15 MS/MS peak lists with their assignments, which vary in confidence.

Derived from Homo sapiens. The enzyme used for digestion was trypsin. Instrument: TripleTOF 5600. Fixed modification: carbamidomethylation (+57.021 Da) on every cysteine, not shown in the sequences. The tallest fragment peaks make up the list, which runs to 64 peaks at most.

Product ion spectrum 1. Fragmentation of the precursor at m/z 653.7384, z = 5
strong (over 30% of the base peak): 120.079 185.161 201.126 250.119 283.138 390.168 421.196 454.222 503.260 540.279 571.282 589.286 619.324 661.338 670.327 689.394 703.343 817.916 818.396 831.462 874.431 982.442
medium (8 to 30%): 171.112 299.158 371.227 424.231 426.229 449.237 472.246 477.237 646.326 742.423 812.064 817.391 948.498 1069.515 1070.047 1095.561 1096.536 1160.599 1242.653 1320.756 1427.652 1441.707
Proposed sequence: VLTFDLAAPTVNQFLTQYFLHQQPANCK
Chance of being right: 0.90
Annotated peaks: y5 589.286, y8 982.442, y11 2+ 703.343, y14 2+ 874.431, y20 3+ 812.064, b6 689.394, b8 831.462, b12 1242.653, b7-H2O 742.423, a2 185.161, internal PAN 283.138, internal LTFD 477.237, internal NQFL 503.260, internal PTVNQ 540.279, imm. F 120.079

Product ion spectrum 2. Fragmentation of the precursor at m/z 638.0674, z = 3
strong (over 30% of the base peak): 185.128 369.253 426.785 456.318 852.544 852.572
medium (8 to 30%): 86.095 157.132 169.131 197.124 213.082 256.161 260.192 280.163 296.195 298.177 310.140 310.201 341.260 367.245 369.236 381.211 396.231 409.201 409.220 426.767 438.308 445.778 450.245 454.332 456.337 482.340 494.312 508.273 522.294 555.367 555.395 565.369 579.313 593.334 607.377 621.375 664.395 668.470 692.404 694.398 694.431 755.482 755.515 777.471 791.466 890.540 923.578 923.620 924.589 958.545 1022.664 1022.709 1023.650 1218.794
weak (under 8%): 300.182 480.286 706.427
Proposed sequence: LAAIIPDPVVAPSIVPVLK
Chance of being right: 0.99
Annotated peaks: y2 260.192, y4 456.318, y5 555.395, y6 668.470, y7 755.515, y8 852.544, y8 2+ 426.785, y9 923.578, y10 1022.664, y12 1218.794, b2 185.128, b3 256.161, b4 369.253, b5 482.340, b8 791.466, b9 890.540, y4-H2O 438.308, a2 157.132, internal PVV 296.195, internal PSI 298.177, internal PDP 310.140, internal PDPVVA 579.313, imm. L/I 86.095

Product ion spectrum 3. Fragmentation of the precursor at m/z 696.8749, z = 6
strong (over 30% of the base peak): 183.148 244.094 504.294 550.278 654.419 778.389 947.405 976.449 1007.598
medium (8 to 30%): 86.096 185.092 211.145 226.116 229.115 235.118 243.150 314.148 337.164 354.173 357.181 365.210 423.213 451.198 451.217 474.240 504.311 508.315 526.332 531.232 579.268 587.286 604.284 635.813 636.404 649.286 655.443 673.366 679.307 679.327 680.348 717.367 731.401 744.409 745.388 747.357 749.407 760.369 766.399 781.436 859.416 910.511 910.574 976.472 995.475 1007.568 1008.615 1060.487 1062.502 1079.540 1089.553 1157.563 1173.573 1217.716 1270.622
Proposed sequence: NAQHVEVESIPLPDMPHAPSNILIQDIPLPGAQPPSILK
Chance of being right: 0.60
Lower-ranked matches: another sequence or form [0.40]
Annotated peaks: y6 654.419, y10 1007.598, y10 2+ 504.294, y12 1217.716, b3 314.148, b4 451.198, b5 550.278, b6 679.307, b7 778.389, b30 3+ 1089.553, y6-H2O 636.404, b7-H2O 760.369, b9-H2O 976.449, internal PGA 226.116, internal PGAQ 354.173, internal PPSIL 508.315, internal PHAPSN 604.284, imm. L/I 86.096

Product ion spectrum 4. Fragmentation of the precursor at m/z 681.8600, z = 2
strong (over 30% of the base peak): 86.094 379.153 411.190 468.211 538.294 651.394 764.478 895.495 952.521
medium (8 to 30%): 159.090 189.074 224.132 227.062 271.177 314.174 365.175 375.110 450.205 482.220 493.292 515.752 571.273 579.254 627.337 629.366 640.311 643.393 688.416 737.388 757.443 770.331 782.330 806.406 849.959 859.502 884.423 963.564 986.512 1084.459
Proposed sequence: (-17.03)-QGELGMLLSYIR
Chance of being right: 0.90
Annotated peaks: y4 538.294, y5 651.394, y6 764.478, y7 895.495, y8 952.521, b4 411.190, b5 468.211, y2-NH3 271.177, b5-H2O 450.205, imm. L/I 86.094

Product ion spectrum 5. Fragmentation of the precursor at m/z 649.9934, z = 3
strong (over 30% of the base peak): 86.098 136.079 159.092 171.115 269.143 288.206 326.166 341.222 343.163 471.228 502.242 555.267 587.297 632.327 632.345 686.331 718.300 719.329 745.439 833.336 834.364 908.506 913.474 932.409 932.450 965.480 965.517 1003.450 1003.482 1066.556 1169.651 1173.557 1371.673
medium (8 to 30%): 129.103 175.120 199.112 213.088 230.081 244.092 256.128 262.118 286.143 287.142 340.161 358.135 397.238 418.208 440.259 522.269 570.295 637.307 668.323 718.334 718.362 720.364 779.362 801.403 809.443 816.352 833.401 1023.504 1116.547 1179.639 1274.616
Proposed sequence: DNPNQSLLTGYIQTDLR
Chance of being right: 0.90
Annotated peaks: y1 175.120, y2 288.206, y5 632.345, y6 745.439, y7 908.506, y8 965.517, y9 1066.556, y10 1179.639, b2 230.081, b9-H2O 965.480, b10-NH3 1023.504, imm. L/I 86.098, imm. Y 136.079

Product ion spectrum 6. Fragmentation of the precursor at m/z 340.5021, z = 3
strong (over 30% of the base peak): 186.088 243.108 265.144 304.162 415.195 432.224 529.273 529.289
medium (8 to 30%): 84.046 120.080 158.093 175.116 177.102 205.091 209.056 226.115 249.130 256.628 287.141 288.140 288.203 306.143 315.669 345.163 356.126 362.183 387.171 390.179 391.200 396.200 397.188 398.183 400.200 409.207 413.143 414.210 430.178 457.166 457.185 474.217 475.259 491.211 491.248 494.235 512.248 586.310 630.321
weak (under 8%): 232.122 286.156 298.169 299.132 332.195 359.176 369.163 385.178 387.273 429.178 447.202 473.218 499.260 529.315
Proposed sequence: NAGFTPQER
Chance of being right: 0.99
Annotated peaks: y1 175.116, y2 304.162, y3 432.224, y4 529.273, y4 2+ 265.144, y5 630.321, y5 2+ 315.669, b2 186.088, b3 243.108, b4 390.179, y2-H2O 286.156, y2-NH3 287.141, y3-H2O 414.210, y3-NH3 415.195, y4-NH3 512.248, y4-NH3 2+ 256.628, b5-H2O 473.218, a2 158.093, a4 362.183, internal GFT 306.143, imm. F 120.080

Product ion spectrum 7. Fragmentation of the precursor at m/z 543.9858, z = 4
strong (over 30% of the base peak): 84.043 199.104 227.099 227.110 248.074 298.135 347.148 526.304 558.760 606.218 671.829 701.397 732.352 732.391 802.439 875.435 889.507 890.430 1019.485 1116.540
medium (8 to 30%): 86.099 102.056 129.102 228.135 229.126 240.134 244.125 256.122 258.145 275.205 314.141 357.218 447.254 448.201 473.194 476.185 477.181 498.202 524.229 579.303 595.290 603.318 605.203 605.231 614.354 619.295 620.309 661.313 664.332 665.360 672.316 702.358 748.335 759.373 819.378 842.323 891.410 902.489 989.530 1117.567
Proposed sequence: SCVEEPEPEPEAAEGDGDKK
Chance of being right: 0.99
Annotated peaks: y2 275.205, y4 447.254, y6 619.295, y7 748.335, y8 819.378, y9 890.430, y11 2+ 558.760, y13 3+ 448.201, b2 248.074, b4 476.185, b5 605.231, y1-H2O 129.102, imm. E-H2O 84.043, imm. E 102.056

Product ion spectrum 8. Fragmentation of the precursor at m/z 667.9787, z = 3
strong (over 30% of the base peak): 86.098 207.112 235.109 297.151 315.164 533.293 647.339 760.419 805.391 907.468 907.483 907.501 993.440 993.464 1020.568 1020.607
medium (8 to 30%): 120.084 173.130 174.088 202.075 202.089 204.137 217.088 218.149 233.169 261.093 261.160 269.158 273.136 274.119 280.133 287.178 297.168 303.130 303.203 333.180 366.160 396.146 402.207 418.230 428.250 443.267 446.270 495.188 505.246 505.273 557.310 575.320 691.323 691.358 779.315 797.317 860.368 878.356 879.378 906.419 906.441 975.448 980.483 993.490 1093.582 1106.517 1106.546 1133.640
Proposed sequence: SFMESGGTVLSTNWSDVGK
Chance of being right: 0.99
Annotated peaks: y2 204.137, y3 303.203, y4 418.230, y7 805.391, y8 906.441, y9 993.464, y10 1106.546, b2 235.109, b4 495.188, b8 797.317, y9-H2O 975.448, b8-H2O 779.315, b9-H2O 878.356, a2 207.112, internal STN 303.130, internal GGTV 315.164, imm. L/I 86.098

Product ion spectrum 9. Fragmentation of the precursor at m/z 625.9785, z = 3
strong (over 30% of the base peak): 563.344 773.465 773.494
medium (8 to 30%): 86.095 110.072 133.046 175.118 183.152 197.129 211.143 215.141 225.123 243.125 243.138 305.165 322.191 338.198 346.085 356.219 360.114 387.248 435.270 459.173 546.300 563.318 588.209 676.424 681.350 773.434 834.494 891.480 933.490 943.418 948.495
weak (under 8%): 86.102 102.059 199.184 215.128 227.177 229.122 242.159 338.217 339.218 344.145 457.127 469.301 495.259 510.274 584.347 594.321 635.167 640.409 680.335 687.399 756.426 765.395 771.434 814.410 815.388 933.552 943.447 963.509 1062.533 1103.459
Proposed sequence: EIILDDDECPLQIFR
Chance of being right: 0.99
Annotated peaks: y1 175.118, y2 322.191, y3 435.270, y5 676.424, y6 773.465, y7 933.490, y8 1062.533, b2 243.138, b3 356.219, b4 469.301, b8 943.418, b9 1103.459, y2-NH3 305.165, y4-NH3 546.300, y6-NH3 756.426, b2-H2O 225.123, b6-H2O 681.350, a2 215.141, internal PL 211.143, internal II 227.177, internal LDD 344.145, internal DDD 346.085, internal LDDD 459.173, imm. L/I 86.095

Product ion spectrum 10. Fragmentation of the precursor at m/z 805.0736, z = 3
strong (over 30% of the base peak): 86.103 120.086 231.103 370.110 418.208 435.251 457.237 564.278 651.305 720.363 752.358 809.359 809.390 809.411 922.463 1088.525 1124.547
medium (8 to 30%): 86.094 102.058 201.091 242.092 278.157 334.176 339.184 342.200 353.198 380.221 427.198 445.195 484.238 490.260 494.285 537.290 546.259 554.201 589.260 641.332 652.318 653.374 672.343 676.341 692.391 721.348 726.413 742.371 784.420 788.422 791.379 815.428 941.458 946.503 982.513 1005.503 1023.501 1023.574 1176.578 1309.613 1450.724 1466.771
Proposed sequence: TEGYIGVLIDDLTTLGTSEPYR
Chance of being right: 0.90
Annotated peaks: y4 564.278, y5 651.305, y6 752.358, y7 809.390, y8 922.463, y9 1023.501, y10 1124.547, b7 720.363, b11 1176.578, y3-NH3 418.208, y7-H2O 791.379, y9-H2O 1005.503, b5-H2O 546.259, b8-H2O 815.428, internal GYI 334.176, internal LID 342.200, internal DDLT 445.195, imm. L/I 86.094

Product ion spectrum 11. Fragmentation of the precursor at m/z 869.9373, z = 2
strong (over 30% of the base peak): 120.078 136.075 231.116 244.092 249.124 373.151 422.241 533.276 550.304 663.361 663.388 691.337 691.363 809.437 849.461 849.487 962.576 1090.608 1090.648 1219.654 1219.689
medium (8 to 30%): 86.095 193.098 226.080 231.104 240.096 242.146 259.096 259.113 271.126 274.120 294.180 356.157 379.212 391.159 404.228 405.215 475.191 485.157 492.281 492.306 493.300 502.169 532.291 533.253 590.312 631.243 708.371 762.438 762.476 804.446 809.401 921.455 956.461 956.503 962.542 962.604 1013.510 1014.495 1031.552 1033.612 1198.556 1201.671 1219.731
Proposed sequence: EFNEEGALSVLQQFK
Chance of being right: 0.99
Annotated peaks: y2 294.180, y3 422.241, y4 550.304, y5 663.388, y6 762.438, y7 849.487, y8 962.576, y9 1033.612, y10 1090.608, y11 1219.654, b3 391.159, y3-H2O 404.228, y3-NH3 405.215, y4-H2O 532.291, y4-NH3 533.276, y11-H2O 1201.671, b3-H2O 373.151, b5-H2O 631.243, a2 249.124, imm. L/I 86.095, imm. F 120.078

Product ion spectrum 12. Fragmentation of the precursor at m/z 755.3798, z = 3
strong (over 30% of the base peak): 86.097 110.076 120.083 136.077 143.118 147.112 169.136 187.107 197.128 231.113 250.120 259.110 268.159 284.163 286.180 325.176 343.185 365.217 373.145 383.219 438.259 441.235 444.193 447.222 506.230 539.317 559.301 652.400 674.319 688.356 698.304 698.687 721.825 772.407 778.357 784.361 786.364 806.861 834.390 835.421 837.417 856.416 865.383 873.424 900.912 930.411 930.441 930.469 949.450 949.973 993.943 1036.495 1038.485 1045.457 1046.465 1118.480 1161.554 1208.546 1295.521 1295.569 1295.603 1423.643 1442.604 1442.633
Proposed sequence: AVPVSVVGIFSYDGAQDQFHK
Chance of being right: 0.99
Annotated peaks: y1 147.112, y4 559.301, y5 674.319, y7 873.424, y8 930.441, y9 1045.457, y10 1208.546, y11 1295.569, y12 1442.633, y12 2+ 721.825, y13 2+ 778.357, y14 2+ 806.861, y15 2+ 856.416, y17 2+ 949.450, b7 652.400, y6-H2O 784.361, a2 143.118, internal PVSVVG 539.317, imm. L/I 86.097, imm. F 120.083, imm. Y 136.077

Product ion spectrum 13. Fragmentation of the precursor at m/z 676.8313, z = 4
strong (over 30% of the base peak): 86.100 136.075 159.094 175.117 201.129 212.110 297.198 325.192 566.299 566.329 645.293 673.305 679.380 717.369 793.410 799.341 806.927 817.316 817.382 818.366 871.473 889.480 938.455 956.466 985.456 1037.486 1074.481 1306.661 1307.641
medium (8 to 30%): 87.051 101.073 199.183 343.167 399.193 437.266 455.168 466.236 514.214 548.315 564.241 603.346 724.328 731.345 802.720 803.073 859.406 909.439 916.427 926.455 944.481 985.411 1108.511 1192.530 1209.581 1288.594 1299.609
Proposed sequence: YPSPPMGSVSAPNLPTAEDNLEYVR
Chance of being right: 0.90
Annotated peaks: y1 175.117, y4 566.299, y5 679.380, y6 793.410, y8 1037.486, y9 1108.511, y10 1209.581, y17 2+ 944.481, b6 673.305, b9 916.427, b11 1074.481, y10-NH3 1192.530, y11-H2O 1288.594, y11-NH3 2+ 645.293, b8-H2O 799.341, b10-H2O 985.456, internal PTAED 514.214, imm. Y 136.075

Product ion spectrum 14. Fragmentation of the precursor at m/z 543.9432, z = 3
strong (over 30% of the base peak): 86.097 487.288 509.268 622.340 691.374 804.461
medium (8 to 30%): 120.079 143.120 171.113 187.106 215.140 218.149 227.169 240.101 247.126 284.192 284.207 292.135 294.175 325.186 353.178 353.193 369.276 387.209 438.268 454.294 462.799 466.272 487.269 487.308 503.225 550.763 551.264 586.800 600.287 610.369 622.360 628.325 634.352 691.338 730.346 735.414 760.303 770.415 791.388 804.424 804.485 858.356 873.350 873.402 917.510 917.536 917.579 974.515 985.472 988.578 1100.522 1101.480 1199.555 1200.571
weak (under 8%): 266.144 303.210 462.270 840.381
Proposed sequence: IEQKEELDDVIALD
Chance of being right: 0.90
Annotated peaks: y2 247.126, b5 628.325, b8 985.472, b9 2+ 550.763, b10 1199.555, b10 2+ 600.287, b3-H2O 353.178, a2 215.140, imm. L/I 86.097

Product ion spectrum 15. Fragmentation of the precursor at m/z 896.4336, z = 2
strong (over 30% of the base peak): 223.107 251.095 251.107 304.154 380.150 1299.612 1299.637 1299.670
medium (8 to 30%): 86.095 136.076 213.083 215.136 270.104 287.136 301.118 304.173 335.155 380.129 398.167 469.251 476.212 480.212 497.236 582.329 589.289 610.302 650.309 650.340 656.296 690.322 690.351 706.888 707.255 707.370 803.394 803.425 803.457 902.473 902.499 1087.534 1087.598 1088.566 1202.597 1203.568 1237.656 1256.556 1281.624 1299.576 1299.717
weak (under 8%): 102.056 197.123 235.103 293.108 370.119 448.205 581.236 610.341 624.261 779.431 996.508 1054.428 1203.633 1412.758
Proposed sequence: TMM(+15.99)LMLCDLLRNHK
Chance of being right: 0.50
Lower-ranked matches: TM(+15.99)MLMLCDLLRNHK [0.10]; another sequence or form [0.40]
The doubt is over which residue is modified.
Annotated peaks, assuming the first: y10 1299.670, y10 2+ 650.340, y11 1412.758, y11 2+ 706.888, b3 380.129, b5 624.261, imm. L/I 86.095